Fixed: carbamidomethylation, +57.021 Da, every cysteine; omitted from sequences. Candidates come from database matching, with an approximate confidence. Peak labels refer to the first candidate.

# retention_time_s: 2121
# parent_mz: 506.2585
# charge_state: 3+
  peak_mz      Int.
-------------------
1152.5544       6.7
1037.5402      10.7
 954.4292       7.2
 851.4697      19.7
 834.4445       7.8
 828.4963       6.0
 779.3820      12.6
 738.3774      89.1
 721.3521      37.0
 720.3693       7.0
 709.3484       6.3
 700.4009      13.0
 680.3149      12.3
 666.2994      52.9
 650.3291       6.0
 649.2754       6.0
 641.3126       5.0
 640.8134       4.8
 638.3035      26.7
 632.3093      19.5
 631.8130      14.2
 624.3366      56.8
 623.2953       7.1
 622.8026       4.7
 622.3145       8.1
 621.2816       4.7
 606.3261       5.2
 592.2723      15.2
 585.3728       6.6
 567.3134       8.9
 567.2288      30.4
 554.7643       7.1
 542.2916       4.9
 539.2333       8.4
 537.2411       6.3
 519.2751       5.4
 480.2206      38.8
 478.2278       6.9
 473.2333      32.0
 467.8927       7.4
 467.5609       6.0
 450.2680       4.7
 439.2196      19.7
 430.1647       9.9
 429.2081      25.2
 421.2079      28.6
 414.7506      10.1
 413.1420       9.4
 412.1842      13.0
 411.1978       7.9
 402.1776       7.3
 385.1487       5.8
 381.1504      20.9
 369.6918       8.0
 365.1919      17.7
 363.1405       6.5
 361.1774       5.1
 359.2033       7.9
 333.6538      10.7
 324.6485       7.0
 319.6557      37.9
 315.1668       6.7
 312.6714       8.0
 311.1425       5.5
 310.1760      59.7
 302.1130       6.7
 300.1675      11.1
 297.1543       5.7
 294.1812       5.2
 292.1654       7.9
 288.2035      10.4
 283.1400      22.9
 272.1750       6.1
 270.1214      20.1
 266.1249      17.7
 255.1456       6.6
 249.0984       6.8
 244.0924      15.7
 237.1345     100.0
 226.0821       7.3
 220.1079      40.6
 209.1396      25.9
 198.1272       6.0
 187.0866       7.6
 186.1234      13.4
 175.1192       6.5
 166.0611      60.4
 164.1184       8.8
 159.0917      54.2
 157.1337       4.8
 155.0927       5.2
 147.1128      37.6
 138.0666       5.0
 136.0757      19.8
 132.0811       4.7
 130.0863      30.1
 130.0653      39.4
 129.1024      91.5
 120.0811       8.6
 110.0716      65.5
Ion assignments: 147.1128 [y1 +K] | 310.1760 [y2 +Y] | 439.2196 [y3 +E] | 567.3134 [y4 +K] | 624.3366 [y5 +G] | 312.6714 [y5^2] | 738.3774 [y6 +N] | 369.6918 [y6^2] | 851.4697 [y7 +L] | 1037.5402 [y8 +W] | 519.2751 [y8^2] | 640.8134 [y10^2 +QD] | 709.3484 [y11^2 +H] | 473.2333 [y11^3] | 237.1345 [b2 +VH] | 365.1919 [b3 +Q] | 480.2206 [b4 +D] | 666.2994 [b5 +W] | 333.6538 [b5^2] | 779.3820 [b6 +L] | 129.1024 [y1-18] | 130.0863 [y1-17] | 292.1654 [y2-18] | 421.2079 [y3-18] | 606.3261 [y5-18] | 720.3693 [y6-18] | 721.3521 [y6-17] | 361.1774 [y6-17^2] | 834.4445 [y7-17] | 631.8130 [y10-18^2] | 632.3093 [y10-17^2] | 649.2754 [b5-17] | 324.6485 [b5-18^2] | 209.1396 [a2] | 638.3035 [a5] | 186.1234 [GK internal] | 244.0924 [QD internal] | 266.1249 [HQ internal] | 297.1543 [GKE-18 internal] | 300.1675 [NGK internal] | 302.1130 [DW internal] | 315.1668 [GKE internal] | 381.1504 [HQD internal] | 429.2081 [NGKE internal] | 478.2278 [GKEY internal] | 567.2288 [HQDW internal] | 110.0716 [imm(H)] | 136.0757 [imm(Y)] | 159.0917 [imm(W)] | 641.3126 [y10^2 isotope]
Rank 1: VHQDWLNGKEYK (confidence 0.99)
Elemental formula: C69H101N19O20 | Monoisotopic mass: 1515.7470 Da | Precursor error: +4.4 ppm | Explained intensity: 69% | Cleavages seen: 11 of 11 | Species: Homo sapiens | Cleavage: one end was not made by the enzyme | Residues whose order the peaks leave open: none

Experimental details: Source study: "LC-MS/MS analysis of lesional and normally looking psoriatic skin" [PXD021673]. The sample under study is from Homo sapiens. Conditions of this sample: material: healthy skin; clinical group: healthy volunteer. Protease used: trypsin. Instrument: Q Exactive; fragmentation: HCD.